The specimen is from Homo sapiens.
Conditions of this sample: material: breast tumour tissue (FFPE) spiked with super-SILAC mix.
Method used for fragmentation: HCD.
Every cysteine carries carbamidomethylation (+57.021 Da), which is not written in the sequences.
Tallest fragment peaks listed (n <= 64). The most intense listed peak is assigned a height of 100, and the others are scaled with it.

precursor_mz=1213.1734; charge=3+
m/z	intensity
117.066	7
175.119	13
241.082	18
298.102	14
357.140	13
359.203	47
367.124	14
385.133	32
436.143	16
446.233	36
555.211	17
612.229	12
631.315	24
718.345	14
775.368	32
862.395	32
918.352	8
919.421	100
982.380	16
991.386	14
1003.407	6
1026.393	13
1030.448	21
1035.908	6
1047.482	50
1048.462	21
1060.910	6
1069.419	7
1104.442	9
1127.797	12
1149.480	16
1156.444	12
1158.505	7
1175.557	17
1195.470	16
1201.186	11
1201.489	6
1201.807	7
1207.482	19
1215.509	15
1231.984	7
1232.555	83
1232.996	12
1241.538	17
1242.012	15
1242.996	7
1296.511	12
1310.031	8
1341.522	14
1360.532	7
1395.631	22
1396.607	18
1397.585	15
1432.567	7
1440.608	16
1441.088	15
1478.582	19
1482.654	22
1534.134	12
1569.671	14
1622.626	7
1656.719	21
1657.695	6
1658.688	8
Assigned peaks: {"y1 +R": 175.119, "y3 +PS": 359.203, "y4 +S": 446.233, "y6 +GQ": 631.315, "y7 +S": 718.345, "y8 +G": 775.368, "y9 +S": 862.395, "y10 +G": 919.421, "y11 +Q": 1047.482, "y12 +Q": 1175.557, "y13 +G": 1232.555, "y14 +Y": 1395.631, "y15 +S": 1482.654, "y16 +S": 1569.671, "y17 +S": 1656.719, "y26(2+)": 1241.538, "y30(2+)": 1440.608, "b2 +[-17.0265]-QE": 241.082, "b3 +G": 298.102, "b4 +S": 385.133, "b12": 1156.444, "b14 +GQ": 1341.522, "b15 +H": 1478.582, "b17 +GS": 1622.626, "b21(2+)": 991.386, "b26(2+)": 1231.984, "y11-17": 1030.448, "y12-17": 1158.505, "y26-17(2+)": 1232.996, "b4-18": 367.124, "b6-18": 555.211, "b7-18": 612.229, "b13-18": 1195.470, "b20-18(2+)": 918.352, "b21-18(2+)": 982.380, "b22-17(2+)": 1026.393, "b23-18(2+)": 1069.419, "a4": 357.140, "precursor-17(3+)": 1207.482}
Best match: [-17.0265]-QEGSSTGQSSSHGQHGSGSSQSSSYGQQGSGSGQSPSR
Estimated confidence: 0.99
Mods: cyclisation to pyroglutamate on the N-terminus | Chemical formula: C139H213N51O65 | Monoisotopic mass: 3636.4930 Da | Backbone bonds with an ion: 23 of 37 | Taxon: Homo sapiens | Measured neutral mass: 3636.498 Da | Residues whose order the peaks leave open: Q1-E2, S5-Q8, S9-H12, G13-Q14, G16-S17, G18-Q21, G33-Q34, P36-S37